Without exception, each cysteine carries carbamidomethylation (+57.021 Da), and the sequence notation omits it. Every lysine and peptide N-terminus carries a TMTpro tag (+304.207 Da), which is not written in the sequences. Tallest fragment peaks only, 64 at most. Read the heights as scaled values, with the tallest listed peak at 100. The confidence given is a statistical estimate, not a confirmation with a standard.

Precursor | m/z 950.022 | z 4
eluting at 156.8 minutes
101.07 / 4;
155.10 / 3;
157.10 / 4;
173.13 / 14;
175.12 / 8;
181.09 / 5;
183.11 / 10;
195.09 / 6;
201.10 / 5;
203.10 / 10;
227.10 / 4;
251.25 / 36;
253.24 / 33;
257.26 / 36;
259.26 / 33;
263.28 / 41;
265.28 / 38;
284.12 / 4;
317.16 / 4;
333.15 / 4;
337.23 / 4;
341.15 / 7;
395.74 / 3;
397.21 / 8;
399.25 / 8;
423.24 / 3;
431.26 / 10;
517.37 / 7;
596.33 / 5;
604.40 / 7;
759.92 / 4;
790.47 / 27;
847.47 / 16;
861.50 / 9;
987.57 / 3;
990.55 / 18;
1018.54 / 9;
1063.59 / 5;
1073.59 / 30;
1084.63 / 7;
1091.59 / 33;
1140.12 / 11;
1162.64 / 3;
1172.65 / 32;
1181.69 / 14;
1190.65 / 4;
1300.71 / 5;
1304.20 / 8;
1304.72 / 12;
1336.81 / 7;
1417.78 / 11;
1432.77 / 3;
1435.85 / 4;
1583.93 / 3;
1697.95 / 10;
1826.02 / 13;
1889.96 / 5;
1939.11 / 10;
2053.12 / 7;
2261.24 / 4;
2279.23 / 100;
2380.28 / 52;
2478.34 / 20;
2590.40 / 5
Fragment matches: 101.07 immonium Q, 157.10 internal VG, 175.12 y1, 227.10 internal PE, 517.37 b2, 604.40 b3, 790.47 b5, 847.47 y7, 861.50 b6, 990.55 b7, 1018.54 y15-NH3++, 1063.59 a8, 1073.59 b8-H2O, 1091.59 b8, 1140.12 y17++, 1172.65 b9-H2O, 1190.65 b9, 1300.71 b10-H2O, 1304.20 y20++, 1336.81 y9, 1417.78 b11, 1435.85 y10, 1697.95 y12, 1826.02 y13, 1939.11 y14, 2053.12 y15, 2261.24 y17-H2O, 2279.23 y17, 2380.28 y18, 2590.40 y20-NH3
Likeliest peptide: IVSGEAETVQVTPENLQDFVGKPVFTVER (prob. 99%)
Mods: only the fixed ones
Formula: C158[13C]14H276N38[15N]4O53
Share of listed intensity explained: 53%
Cleavages seen: 17 of 28
Organism: Cricetulus griseus
Measured neutral mass: 3796.059 Da

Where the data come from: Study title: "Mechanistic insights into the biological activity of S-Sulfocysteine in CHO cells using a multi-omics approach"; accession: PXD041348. Sample origin: Cricetulus griseus. The sample: run type: fraction series; strain: CHO-K1 GS; material: cells; extract: tryptic peptides, high pH reversed-phase fraction; fraction: fraction 3. For digestion, trypsin was used. Tandem mass spectra were obtained on timsTOF Pro.